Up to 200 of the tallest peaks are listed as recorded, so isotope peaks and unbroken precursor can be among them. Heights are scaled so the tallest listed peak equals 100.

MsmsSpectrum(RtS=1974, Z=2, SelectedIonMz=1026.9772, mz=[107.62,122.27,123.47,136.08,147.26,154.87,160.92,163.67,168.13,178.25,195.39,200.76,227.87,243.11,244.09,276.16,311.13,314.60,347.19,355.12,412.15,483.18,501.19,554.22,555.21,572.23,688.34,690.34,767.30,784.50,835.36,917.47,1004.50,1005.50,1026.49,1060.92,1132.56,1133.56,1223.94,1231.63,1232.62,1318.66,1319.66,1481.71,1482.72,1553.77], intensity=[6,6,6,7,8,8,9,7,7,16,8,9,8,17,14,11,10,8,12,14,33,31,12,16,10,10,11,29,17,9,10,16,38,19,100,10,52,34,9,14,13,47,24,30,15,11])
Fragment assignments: no ion series assigned
Proposed peptide: no confident match
Precursor neutral mass: 2051.940 Da

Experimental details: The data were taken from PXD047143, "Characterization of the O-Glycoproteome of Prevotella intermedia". Taxon: Prevotella intermedia ATCC 25611 = DSM 20706. Sample details: strain: ATCC 25611. Proteins were proteolysed with trypsin. These spectra were measured on Orbitrap Fusion Lumos.